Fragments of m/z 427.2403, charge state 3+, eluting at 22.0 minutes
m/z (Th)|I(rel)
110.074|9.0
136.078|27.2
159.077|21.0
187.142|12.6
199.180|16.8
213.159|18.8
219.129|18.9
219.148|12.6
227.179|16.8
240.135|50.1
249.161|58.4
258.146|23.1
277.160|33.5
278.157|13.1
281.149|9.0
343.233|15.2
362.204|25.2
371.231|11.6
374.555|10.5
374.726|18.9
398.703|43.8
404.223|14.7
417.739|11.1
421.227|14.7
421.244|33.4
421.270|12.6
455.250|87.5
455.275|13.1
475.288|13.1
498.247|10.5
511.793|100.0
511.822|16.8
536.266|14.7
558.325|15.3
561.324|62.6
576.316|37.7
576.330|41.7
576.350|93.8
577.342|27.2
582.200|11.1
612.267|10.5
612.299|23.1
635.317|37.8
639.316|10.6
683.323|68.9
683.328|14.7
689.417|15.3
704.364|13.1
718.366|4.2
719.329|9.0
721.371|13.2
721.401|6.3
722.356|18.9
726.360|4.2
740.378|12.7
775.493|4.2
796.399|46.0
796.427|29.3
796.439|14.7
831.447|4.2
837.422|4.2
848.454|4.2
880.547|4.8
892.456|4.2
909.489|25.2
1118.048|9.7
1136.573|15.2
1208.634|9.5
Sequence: GTVIIIANHGER 99%
Elemental formula: C55H94N18O17
Calculated monoisotopic mass: 1278.7044 Da
Explained intensity: 40%
Bond coverage: 6 of 11
Neutral mass: 1278.699 Da
Residues the ladder does not order: G1-T2, A7-N8, H9-R12
Peak labels: 159.077 = b2 | 240.135 = b3-H2O | 258.146 = b3 | 343.233 = a4 | 371.231 = b4 | 374.555 = y10(3+) | 398.703 = y7(2+) | 421.244 = precursor-H2O(3+) | 455.250 = y8(2+) | 498.247 = y4 | 511.793 = y9(2+) | 561.324 = y10(2+) | 683.323 = y6 | 796.399 = y7 | 892.456 = y8-NH3 | 909.489 = y8

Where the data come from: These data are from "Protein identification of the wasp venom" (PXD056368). Descriptive proteome analysis of the venom of the wasp Vespa mandarinia, alongside peptidome and metabolome analyses, to catalogue venom proteins, toxic peptides and bioactive metabolites. This dataset has a single proteomics run and no comparison groups. Experimental condition: organism: Vespa mandarinia; material: venom sac (female wasp); extract: acetone-precipitated protein, SDS-PAGE in-gel tryptic digest. The digesting enzyme was trypsin. What were the spectra measured on? TripleTOF 5600+.